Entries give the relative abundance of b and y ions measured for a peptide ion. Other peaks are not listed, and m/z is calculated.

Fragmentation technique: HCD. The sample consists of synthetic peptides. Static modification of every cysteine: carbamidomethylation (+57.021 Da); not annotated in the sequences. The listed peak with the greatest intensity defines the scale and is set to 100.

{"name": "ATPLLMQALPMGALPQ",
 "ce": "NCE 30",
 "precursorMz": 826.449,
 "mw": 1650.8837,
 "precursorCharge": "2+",
 "peakList": [
  {"mz": 147.076, "intensity": 14.0, "annotation": "y1"},
  {"mz": 244.129, "intensity": 100.0, "annotation": "y2"},
  {"mz": 357.213, "intensity": 3.9, "annotation": "y3"},
  {"mz": 383.229, "intensity": 2.1, "annotation": "b4"},
  {"mz": 496.313, "intensity": 3.9, "annotation": "b5"},
  {"mz": 616.312, "intensity": 1.2, "annotation": "y6"},
  {"mz": 627.353, "intensity": 1.7, "annotation": "b6"},
  {"mz": 713.365, "intensity": 7.3, "annotation": "y7"},
  {"mz": 755.412, "intensity": 3.0, "annotation": "b7"},
  {"mz": 826.449, "intensity": 13.1, "annotation": "y8"},
  {"mz": 939.533, "intensity": 8.9, "annotation": "b9"},
  {"mz": 1295.685, "intensity": 2.7, "annotation": "b13"}
]}

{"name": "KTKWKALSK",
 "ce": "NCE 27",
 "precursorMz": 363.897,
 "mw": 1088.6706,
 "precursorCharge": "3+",
 "peakList": [
  {"mz": 147.113, "intensity": 22.6, "annotation": "y1"},
  {"mz": 234.145, "intensity": 29.3, "annotation": "y2"},
  {"mz": 418.266, "intensity": 32.7, "annotation": "y4"},
  {"mz": 430.771, "intensity": 40.8, "annotation": "y7++"},
  {"mz": 472.290, "intensity": 25.4, "annotation": "b8++"},
  {"mz": 481.295, "intensity": 100.0, "annotation": "y8++"},
  {"mz": 732.440, "intensity": 40.2, "annotation": "y6"}
]}

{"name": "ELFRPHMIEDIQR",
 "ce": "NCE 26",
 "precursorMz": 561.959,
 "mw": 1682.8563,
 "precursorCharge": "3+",
 "peakList": [
  {"mz": 175.119, "intensity": 55.3, "annotation": "y1"},
  {"mz": 243.134, "intensity": 16.3, "annotation": "b2"},
  {"mz": 390.202, "intensity": 15.5, "annotation": "b3"},
  {"mz": 390.711, "intensity": 25.5, "annotation": "b6++"},
  {"mz": 416.262, "intensity": 19.4, "annotation": "y3"},
  {"mz": 456.231, "intensity": 34.2, "annotation": "b7++"},
  {"mz": 512.773, "intensity": 20.6, "annotation": "b8++"},
  {"mz": 531.289, "intensity": 69.0, "annotation": "y4"},
  {"mz": 569.787, "intensity": 12.2, "annotation": "y9++"},
  {"mz": 660.331, "intensity": 36.2, "annotation": "y5"},
  {"mz": 721.372, "intensity": 100.0, "annotation": "y11++"},
  {"mz": 773.415, "intensity": 41.3, "annotation": "y6"},
  {"mz": 777.914, "intensity": 15.4, "annotation": "y12++"},
  {"mz": 780.415, "intensity": 27.2, "annotation": "b6"}
]}

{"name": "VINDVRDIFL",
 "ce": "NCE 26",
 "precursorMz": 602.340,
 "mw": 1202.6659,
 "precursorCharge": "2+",
 "peakList": [
  {"mz": 132.102, "intensity": 7.7, "annotation": "y1"},
  {"mz": 213.160, "intensity": 25.6, "annotation": "b2"},
  {"mz": 279.170, "intensity": 29.5, "annotation": "y2"},
  {"mz": 327.203, "intensity": 2.5, "annotation": "b3"},
  {"mz": 406.717, "intensity": 2.1, "annotation": "b7++"},
  {"mz": 442.230, "intensity": 2.8, "annotation": "b4"},
  {"mz": 463.259, "intensity": 4.2, "annotation": "b8++"},
  {"mz": 496.264, "intensity": 2.3, "annotation": "y8++"},
  {"mz": 552.806, "intensity": 4.5, "annotation": "y9++"},
  {"mz": 663.382, "intensity": 6.5, "annotation": "y5"},
  {"mz": 762.451, "intensity": 14.0, "annotation": "y6"},
  {"mz": 812.426, "intensity": 8.7, "annotation": "b7"},
  {"mz": 877.478, "intensity": 12.7, "annotation": "y7"},
  {"mz": 925.510, "intensity": 46.8, "annotation": "b8"},
  {"mz": 991.521, "intensity": 100.0, "annotation": "y8"},
  {"mz": 1072.579, "intensity": 15.0, "annotation": "b9"},
  {"mz": 1104.605, "intensity": 8.6, "annotation": "y9"}
]}

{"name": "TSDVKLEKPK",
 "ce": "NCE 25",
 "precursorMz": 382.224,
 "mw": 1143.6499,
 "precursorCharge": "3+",
 "peakList": [
  {"mz": 147.113, "intensity": 6.7, "annotation": "y1"},
  {"mz": 189.087, "intensity": 10.6, "annotation": "b2"},
  {"mz": 244.166, "intensity": 8.9, "annotation": "y2"},
  {"mz": 304.114, "intensity": 6.5, "annotation": "b3"},
  {"mz": 371.745, "intensity": 11.1, "annotation": "y6++"},
  {"mz": 421.279, "intensity": 34.1, "annotation": "y7++"},
  {"mz": 478.792, "intensity": 54.2, "annotation": "y8++"},
  {"mz": 522.308, "intensity": 100.0, "annotation": "y9++"},
  {"mz": 614.387, "intensity": 17.2, "annotation": "y5"},
  {"mz": 742.482, "intensity": 5.6, "annotation": "y6"}
]}

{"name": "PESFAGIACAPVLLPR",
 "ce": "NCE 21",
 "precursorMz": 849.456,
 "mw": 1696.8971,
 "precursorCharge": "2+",
 "peakList": [
  {"mz": 175.119, "intensity": 6.5, "annotation": "y1"},
  {"mz": 227.103, "intensity": 12.1, "annotation": "b2"},
  {"mz": 272.172, "intensity": 47.9, "annotation": "y2"},
  {"mz": 314.135, "intensity": 11.2, "annotation": "b3"},
  {"mz": 385.256, "intensity": 21.9, "annotation": "y3"},
  {"mz": 461.203, "intensity": 12.2, "annotation": "b4"},
  {"mz": 498.340, "intensity": 7.8, "annotation": "y4"},
  {"mz": 532.240, "intensity": 25.8, "annotation": "b5"},
  {"mz": 589.262, "intensity": 15.2, "annotation": "b6"},
  {"mz": 694.461, "intensity": 37.1, "annotation": "y6"},
  {"mz": 702.346, "intensity": 53.5, "annotation": "b7"},
  {"mz": 736.408, "intensity": 16.4, "annotation": "y14++"},
  {"mz": 765.498, "intensity": 22.4, "annotation": "y7"},
  {"mz": 773.383, "intensity": 23.8, "annotation": "b8"},
  {"mz": 800.929, "intensity": 5.5, "annotation": "y15++"},
  {"mz": 925.529, "intensity": 53.5, "annotation": "y8"},
  {"mz": 933.413, "intensity": 9.1, "annotation": "b9"},
  {"mz": 996.566, "intensity": 100.0, "annotation": "y9"},
  {"mz": 1004.451, "intensity": 20.8, "annotation": "b10"},
  {"mz": 1109.650, "intensity": 13.9, "annotation": "y10"},
  {"mz": 1166.671, "intensity": 52.0, "annotation": "y11"},
  {"mz": 1237.708, "intensity": 18.6, "annotation": "y12"},
  {"mz": 1313.656, "intensity": 11.9, "annotation": "b13"},
  {"mz": 1426.740, "intensity": 19.3, "annotation": "b14"},
  {"mz": 1471.809, "intensity": 8.8, "annotation": "y14"}
]}

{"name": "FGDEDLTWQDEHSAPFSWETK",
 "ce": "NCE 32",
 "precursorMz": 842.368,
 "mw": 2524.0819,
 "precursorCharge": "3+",
 "peakList": [
  {"mz": 147.113, "intensity": 26.7, "annotation": "y1"},
  {"mz": 205.097, "intensity": 52.0, "annotation": "b2"},
  {"mz": 248.160, "intensity": 74.3, "annotation": "y2"},
  {"mz": 320.124, "intensity": 72.6, "annotation": "b3"},
  {"mz": 377.203, "intensity": 25.1, "annotation": "y3"},
  {"mz": 447.721, "intensity": 3.2, "annotation": "y7++"},
  {"mz": 449.167, "intensity": 20.7, "annotation": "b4"},
  {"mz": 563.282, "intensity": 25.7, "annotation": "y4"},
  {"mz": 564.194, "intensity": 27.7, "annotation": "b5"},
  {"mz": 595.285, "intensity": 5.7, "annotation": "y10++"},
  {"mz": 650.314, "intensity": 31.1, "annotation": "y5"},
  {"mz": 659.807, "intensity": 7.8, "annotation": "y11++"},
  {"mz": 677.278, "intensity": 5.4, "annotation": "b6"},
  {"mz": 717.320, "intensity": 12.4, "annotation": "y12++"},
  {"mz": 737.299, "intensity": 2.8, "annotation": "b12++"},
  {"mz": 778.325, "intensity": 3.7, "annotation": "b7"},
  {"mz": 781.350, "intensity": 13.7, "annotation": "y13++"},
  {"mz": 874.389, "intensity": 44.7, "annotation": "y14++"},
  {"mz": 894.436, "intensity": 100.0, "annotation": "y7"},
  {"mz": 924.913, "intensity": 56.6, "annotation": "y15++"},
  {"mz": 938.395, "intensity": 4.5, "annotation": "b16++"},
  {"mz": 965.473, "intensity": 36.2, "annotation": "y8"},
  {"mz": 981.455, "intensity": 23.2, "annotation": "y16++"},
  {"mz": 1038.969, "intensity": 22.0, "annotation": "y17++"},
  {"mz": 1052.505, "intensity": 49.8, "annotation": "y9"},
  {"mz": 1103.490, "intensity": 8.5, "annotation": "y18++"},
  {"mz": 1161.003, "intensity": 12.6, "annotation": "y19++"},
  {"mz": 1189.995, "intensity": 26.7, "annotation": "b20++"},
  {"mz": 1318.606, "intensity": 9.0, "annotation": "y11"},
  {"mz": 1433.633, "intensity": 20.4, "annotation": "y12"},
  {"mz": 1561.692, "intensity": 6.7, "annotation": "y13"},
  {"mz": 1747.771, "intensity": 3.7, "annotation": "y14"}
]}

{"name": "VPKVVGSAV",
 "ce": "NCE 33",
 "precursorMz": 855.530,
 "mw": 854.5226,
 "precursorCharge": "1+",
 "peakList": [
  {"mz": 189.123, "intensity": 1.6, "annotation": "y2"},
  {"mz": 197.128, "intensity": 15.9, "annotation": "b2"},
  {"mz": 325.223, "intensity": 54.6, "annotation": "b3"},
  {"mz": 333.177, "intensity": 2.2, "annotation": "y4"},
  {"mz": 424.292, "intensity": 100.0, "annotation": "b4"},
  {"mz": 432.245, "intensity": 3.3, "annotation": "y5"},
  {"mz": 523.360, "intensity": 36.8, "annotation": "b5"},
  {"mz": 531.314, "intensity": 3.0, "annotation": "y6"},
  {"mz": 580.382, "intensity": 12.0, "annotation": "b6"},
  {"mz": 659.409, "intensity": 7.2, "annotation": "y7"},
  {"mz": 667.414, "intensity": 12.5, "annotation": "b7"},
  {"mz": 738.451, "intensity": 19.0, "annotation": "b8"},
  {"mz": 756.461, "intensity": 18.8, "annotation": "y8"}
]}

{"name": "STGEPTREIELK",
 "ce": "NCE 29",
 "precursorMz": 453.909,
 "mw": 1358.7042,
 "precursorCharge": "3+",
 "peakList": [
  {"mz": 147.113, "intensity": 11.8, "annotation": "y1"},
  {"mz": 189.087, "intensity": 14.1, "annotation": "b2"},
  {"mz": 246.108, "intensity": 0.7, "annotation": "b3"},
  {"mz": 260.197, "intensity": 20.5, "annotation": "y2"},
  {"mz": 375.151, "intensity": 0.8, "annotation": "b4"},
  {"mz": 389.239, "intensity": 1.5, "annotation": "y3"},
  {"mz": 394.237, "intensity": 0.2, "annotation": "y6++"},
  {"mz": 493.287, "intensity": 46.0, "annotation": "y8++"},
  {"mz": 502.324, "intensity": 1.2, "annotation": "y4"},
  {"mz": 557.809, "intensity": 6.7, "annotation": "y9++"},
  {"mz": 586.320, "intensity": 100.0, "annotation": "y10++"},
  {"mz": 631.366, "intensity": 0.8, "annotation": "y5"},
  {"mz": 636.843, "intensity": 17.1, "annotation": "y11++"},
  {"mz": 787.467, "intensity": 0.2, "annotation": "y6"},
  {"mz": 888.515, "intensity": 0.6, "annotation": "y7"},
  {"mz": 985.568, "intensity": 6.3, "annotation": "y8"}
]}

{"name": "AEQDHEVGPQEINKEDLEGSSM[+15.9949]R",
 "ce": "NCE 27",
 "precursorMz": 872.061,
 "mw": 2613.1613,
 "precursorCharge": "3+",
 "peakList": [
  {"mz": 201.087, "intensity": 22.6, "annotation": "b2"},
  {"mz": 546.241, "intensity": 15.6, "annotation": "b10++"},
  {"mz": 553.240, "intensity": 66.4, "annotation": "y5"},
  {"mz": 581.231, "intensity": 35.5, "annotation": "b5"},
  {"mz": 584.269, "intensity": 11.4, "annotation": "y10++"},
  {"mz": 610.763, "intensity": 61.1, "annotation": "b11++"},
  {"mz": 641.291, "intensity": 28.6, "annotation": "y11++"},
  {"mz": 682.282, "intensity": 37.1, "annotation": "y6"},
  {"mz": 697.833, "intensity": 18.4, "annotation": "y12++"},
  {"mz": 710.274, "intensity": 52.3, "annotation": "b6"},
  {"mz": 795.367, "intensity": 40.3, "annotation": "y7"},
  {"mz": 809.342, "intensity": 81.9, "annotation": "b7"},
  {"mz": 852.895, "intensity": 31.2, "annotation": "b15++"},
  {"mz": 874.910, "intensity": 22.9, "annotation": "y15++"},
  {"mz": 903.420, "intensity": 93.0, "annotation": "y16++"},
  {"mz": 910.393, "intensity": 100.0, "annotation": "y8"},
  {"mz": 910.408, "intensity": 100.0, "annotation": "b16++"},
  {"mz": 952.955, "intensity": 45.8, "annotation": "y17++"},
  {"mz": 1017.476, "intensity": 41.8, "annotation": "y18++"},
  {"mz": 1031.472, "intensity": 26.3, "annotation": "b18++"},
  {"mz": 1039.436, "intensity": 59.8, "annotation": "y9"},
  {"mz": 1086.005, "intensity": 20.1, "annotation": "y19++"},
  {"mz": 1143.519, "intensity": 15.9, "annotation": "y20++"},
  {"mz": 1167.531, "intensity": 16.4, "annotation": "y10"},
  {"mz": 1220.518, "intensity": 46.2, "annotation": "b11"},
  {"mz": 1220.532, "intensity": 46.2, "annotation": "b22++"},
  {"mz": 1281.574, "intensity": 39.4, "annotation": "y11"},
  {"mz": 1333.602, "intensity": 31.2, "annotation": "b12"},
  {"mz": 1447.645, "intensity": 15.9, "annotation": "b13"}
]}

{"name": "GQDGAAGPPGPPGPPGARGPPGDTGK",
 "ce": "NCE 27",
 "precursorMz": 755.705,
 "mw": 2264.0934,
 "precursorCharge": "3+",
 "peakList": [
  {"mz": 147.113, "intensity": 2.7, "annotation": "y1"},
  {"mz": 186.087, "intensity": 10.2, "annotation": "b2"},
  {"mz": 204.134, "intensity": 1.9, "annotation": "y2"},
  {"mz": 301.114, "intensity": 6.4, "annotation": "b3"},
  {"mz": 305.182, "intensity": 8.5, "annotation": "y3"},
  {"mz": 358.136, "intensity": 2.9, "annotation": "b4"},
  {"mz": 429.173, "intensity": 4.6, "annotation": "b5"},
  {"mz": 500.210, "intensity": 4.8, "annotation": "b6"},
  {"mz": 557.231, "intensity": 7.7, "annotation": "b7"},
  {"mz": 574.283, "intensity": 2.8, "annotation": "y6"},
  {"mz": 603.815, "intensity": 3.7, "annotation": "y13++"},
  {"mz": 671.336, "intensity": 3.1, "annotation": "y7"},
  {"mz": 680.852, "intensity": 5.5, "annotation": "y15++"},
  {"mz": 728.357, "intensity": 6.8, "annotation": "y8"},
  {"mz": 729.378, "intensity": 29.1, "annotation": "y16++"},
  {"mz": 751.337, "intensity": 11.8, "annotation": "b9"},
  {"mz": 757.889, "intensity": 10.1, "annotation": "y17++"},
  {"mz": 797.890, "intensity": 3.3, "annotation": "b19++"},
  {"mz": 806.416, "intensity": 22.4, "annotation": "y18++"},
  {"mz": 846.416, "intensity": 4.2, "annotation": "b20++"},
  {"mz": 854.942, "intensity": 100.0, "annotation": "y19++"},
  {"mz": 883.453, "intensity": 75.0, "annotation": "y20++"},
  {"mz": 884.458, "intensity": 29.5, "annotation": "y9"},
  {"mz": 918.971, "intensity": 36.6, "annotation": "y21++"},
  {"mz": 954.490, "intensity": 7.8, "annotation": "y22++"},
  {"mz": 955.496, "intensity": 6.0, "annotation": "y10"},
  {"mz": 983.000, "intensity": 7.4, "annotation": "y23++"},
  {"mz": 1040.514, "intensity": 9.7, "annotation": "y24++"}
]}

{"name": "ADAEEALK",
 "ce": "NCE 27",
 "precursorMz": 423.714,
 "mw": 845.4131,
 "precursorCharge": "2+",
 "peakList": [
  {"mz": 147.113, "intensity": 17.9, "annotation": "y1"},
  {"mz": 187.071, "intensity": 40.8, "annotation": "b2"},
  {"mz": 258.108, "intensity": 2.2, "annotation": "b3"},
  {"mz": 260.197, "intensity": 7.0, "annotation": "y2"},
  {"mz": 331.234, "intensity": 9.3, "annotation": "y3"},
  {"mz": 460.277, "intensity": 19.7, "annotation": "y4"},
  {"mz": 516.194, "intensity": 2.1, "annotation": "b5"},
  {"mz": 589.319, "intensity": 24.0, "annotation": "y5"},
  {"mz": 660.356, "intensity": 100.0, "annotation": "y6"},
  {"mz": 775.383, "intensity": 46.0, "annotation": "y7"}
]}

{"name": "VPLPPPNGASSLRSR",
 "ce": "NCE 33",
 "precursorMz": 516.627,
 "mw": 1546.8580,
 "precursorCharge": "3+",
 "peakList": [
  {"mz": 175.119, "intensity": 12.6, "annotation": "y1"},
  {"mz": 197.128, "intensity": 37.5, "annotation": "b2"},
  {"mz": 262.151, "intensity": 13.2, "annotation": "y2"},
  {"mz": 310.213, "intensity": 3.7, "annotation": "b3"},
  {"mz": 407.265, "intensity": 0.9, "annotation": "b4"},
  {"mz": 417.233, "intensity": 0.8, "annotation": "y8++"},
  {"mz": 474.254, "intensity": 3.0, "annotation": "y9++"},
  {"mz": 522.781, "intensity": 25.3, "annotation": "y10++"},
  {"mz": 571.307, "intensity": 57.3, "annotation": "y11++"},
  {"mz": 619.834, "intensity": 100.0, "annotation": "y12++"},
  {"mz": 676.376, "intensity": 18.5, "annotation": "y13++"},
  {"mz": 724.902, "intensity": 3.3, "annotation": "y14++"},
  {"mz": 772.435, "intensity": 0.8, "annotation": "b8"},
  {"mz": 833.459, "intensity": 1.3, "annotation": "y8"},
  {"mz": 1044.554, "intensity": 3.4, "annotation": "y10"},
  {"mz": 1141.607, "intensity": 2.2, "annotation": "y11"}
]}